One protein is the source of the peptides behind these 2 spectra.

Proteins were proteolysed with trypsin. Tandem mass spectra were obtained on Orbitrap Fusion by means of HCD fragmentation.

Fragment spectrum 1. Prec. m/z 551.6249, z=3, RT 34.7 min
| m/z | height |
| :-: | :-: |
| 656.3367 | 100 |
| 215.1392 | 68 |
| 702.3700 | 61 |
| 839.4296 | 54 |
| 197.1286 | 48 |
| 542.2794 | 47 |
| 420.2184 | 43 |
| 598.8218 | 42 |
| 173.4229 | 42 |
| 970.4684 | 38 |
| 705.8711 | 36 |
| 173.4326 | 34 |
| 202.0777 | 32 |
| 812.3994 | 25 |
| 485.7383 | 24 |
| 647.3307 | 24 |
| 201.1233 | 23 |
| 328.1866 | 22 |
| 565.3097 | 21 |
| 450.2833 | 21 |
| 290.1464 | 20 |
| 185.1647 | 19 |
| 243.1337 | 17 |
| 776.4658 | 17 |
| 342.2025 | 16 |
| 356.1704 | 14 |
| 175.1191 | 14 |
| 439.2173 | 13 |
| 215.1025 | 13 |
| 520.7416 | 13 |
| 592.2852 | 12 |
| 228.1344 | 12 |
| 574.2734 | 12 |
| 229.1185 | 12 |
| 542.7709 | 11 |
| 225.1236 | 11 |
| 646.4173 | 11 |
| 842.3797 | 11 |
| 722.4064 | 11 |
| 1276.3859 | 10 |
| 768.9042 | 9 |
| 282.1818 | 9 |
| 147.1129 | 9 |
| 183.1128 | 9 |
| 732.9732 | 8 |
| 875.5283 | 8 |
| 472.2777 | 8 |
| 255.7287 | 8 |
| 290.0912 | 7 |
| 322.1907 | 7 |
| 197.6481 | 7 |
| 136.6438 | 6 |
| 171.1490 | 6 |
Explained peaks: {"147.1129": "y1", "450.2833": "y3", "565.3097": "y4", "702.3700": "y5", "839.4296": "y6", "420.2184": "y6++", "970.4684": "y7", "485.7383": "y7++", "542.2794": "y8++", "598.8218": "y9++", "656.3367": "y10++", "705.8711": "y11++", "243.1337": "b2", "342.2025": "b3", "647.3307": "y10-H2O++", "225.1236": "b2-H2O", "439.2173": "b4-H2O", "215.1392": "a2", "201.1233": "int DL-CO", "215.1025": "int VD", "229.1185": "int DL", "328.1866": "int LVD"}
Hits:
1. ELVDLLMHHDRFK (99%)

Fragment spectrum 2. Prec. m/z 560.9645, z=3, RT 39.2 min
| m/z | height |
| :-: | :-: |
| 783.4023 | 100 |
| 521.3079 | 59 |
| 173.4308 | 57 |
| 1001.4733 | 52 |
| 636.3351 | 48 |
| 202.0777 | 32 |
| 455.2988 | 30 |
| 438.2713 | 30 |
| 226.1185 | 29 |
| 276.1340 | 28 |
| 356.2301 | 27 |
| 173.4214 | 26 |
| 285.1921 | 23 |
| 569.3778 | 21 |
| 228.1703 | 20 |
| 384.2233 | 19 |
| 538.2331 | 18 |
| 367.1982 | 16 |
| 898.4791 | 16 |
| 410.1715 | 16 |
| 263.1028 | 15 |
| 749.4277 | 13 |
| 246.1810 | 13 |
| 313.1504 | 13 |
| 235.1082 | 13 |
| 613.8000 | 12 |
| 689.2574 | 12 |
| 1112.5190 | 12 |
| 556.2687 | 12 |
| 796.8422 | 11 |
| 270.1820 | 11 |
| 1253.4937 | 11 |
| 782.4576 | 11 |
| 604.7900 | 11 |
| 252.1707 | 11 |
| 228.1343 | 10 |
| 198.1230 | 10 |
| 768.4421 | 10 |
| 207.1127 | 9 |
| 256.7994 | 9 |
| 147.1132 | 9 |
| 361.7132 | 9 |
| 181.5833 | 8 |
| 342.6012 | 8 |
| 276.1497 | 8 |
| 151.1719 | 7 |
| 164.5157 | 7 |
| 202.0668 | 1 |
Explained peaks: {"147.1132": "y1", "246.1810": "y2", "521.3079": "y4", "636.3351": "y5", "783.4023": "y6", "1001.4733": "y8", "613.8000": "y10++", "228.1703": "b2", "455.2988": "b4", "384.2233": "b7++", "898.4791": "b8", "356.2301": "y3-H2O", "556.2687": "y9-H2O++", "604.7900": "y10-H2O++", "438.2713": "b4-NH3", "749.4277": "b7-H2O", "198.1230": "int PQ-CO", "226.1185": "int PQ", "228.1343": "int IN", "235.1082": "int FD-CO", "263.1028": "int FD", "276.1340": "int FQ", "313.1504": "int PQS", "410.1715": "int FDF", "538.2331": "int FDFQ"}
Hits:
1. VKINPQSMFDFQVK (99%)

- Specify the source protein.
  Alpha-1,4 glucan phosphorylase (pygma, A0A1S3L2W8, Salmo salar).

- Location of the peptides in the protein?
  VKINPQSMFDFQVK (556-569), ELVDLLMHHDRFK (762-774).

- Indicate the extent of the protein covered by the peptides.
  They cover 27 of 844 residues (3%).